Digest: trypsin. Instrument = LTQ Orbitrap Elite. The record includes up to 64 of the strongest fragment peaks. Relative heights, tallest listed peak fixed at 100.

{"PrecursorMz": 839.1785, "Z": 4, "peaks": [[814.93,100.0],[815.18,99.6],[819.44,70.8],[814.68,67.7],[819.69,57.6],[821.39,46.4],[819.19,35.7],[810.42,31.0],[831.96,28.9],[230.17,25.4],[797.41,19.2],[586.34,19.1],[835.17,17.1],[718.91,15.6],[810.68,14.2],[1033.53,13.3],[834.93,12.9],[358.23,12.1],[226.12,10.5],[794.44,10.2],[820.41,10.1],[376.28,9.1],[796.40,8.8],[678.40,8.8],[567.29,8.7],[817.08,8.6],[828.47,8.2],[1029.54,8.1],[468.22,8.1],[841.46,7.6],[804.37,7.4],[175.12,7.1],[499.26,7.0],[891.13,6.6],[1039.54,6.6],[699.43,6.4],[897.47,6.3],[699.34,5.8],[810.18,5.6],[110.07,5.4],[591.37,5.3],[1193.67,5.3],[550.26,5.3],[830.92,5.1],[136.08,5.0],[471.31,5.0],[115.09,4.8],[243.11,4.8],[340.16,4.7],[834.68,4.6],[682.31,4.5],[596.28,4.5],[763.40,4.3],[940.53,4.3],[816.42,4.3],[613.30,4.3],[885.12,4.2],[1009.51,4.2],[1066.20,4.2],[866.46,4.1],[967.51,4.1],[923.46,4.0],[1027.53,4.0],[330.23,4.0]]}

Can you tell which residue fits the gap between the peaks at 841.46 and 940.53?
The observed gap, 99.07, agrees with the residue mass of valine (V), 99.07.

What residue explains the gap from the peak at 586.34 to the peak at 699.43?
The difference is 113.09, which corresponds to leucine or isoleucine (L/I), residue mass 113.08.

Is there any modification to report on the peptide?
Yes, modified as follows: a TMT 6/10/11-plex tag on the N-terminus, phosphorylation on S12 and a TMT 6/10/11-plex tag on K25.

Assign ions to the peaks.
376.28,y1
591.37,y3
678.40,y4
841.46,y5
940.53,y6
1193.67,y9
718.91,y11²⁺
831.96,y13²⁺
923.46,y22³⁺
358.23,b1
471.31,b2
586.34,b3
699.43,b4
828.47,b5
1029.54,b7
866.46,y14-H3PO4²⁺
797.41,b12-H3PO4²⁺
330.23,a1
814.68,parent-H3PO4⁴⁺
834.68,parent-H2O⁴⁺
834.93,parent-NH3⁴⁺
340.16,int(NPQ)
567.29,int(PESRP)
136.08,imm(Y)
230.17,whole tag
814.93,parent-H3PO4⁴⁺ isotope
815.18,parent-H3PO4⁴⁺ 2nd isotope
835.17,parent-NH3⁴⁺ isotope

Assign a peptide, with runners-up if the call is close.
  [+229.1629]-QIDLESNPQNRS[+79.9663]PESRPGVVYSNTK[+229.1629] | 98%

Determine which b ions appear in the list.
b1, b2, b3, b4, b5 and b7.

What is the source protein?
Helicase with zinc finger (Helz, A0A8I6AMR5), residues 1323 to 1347; number of other genes with the same peptide: 1.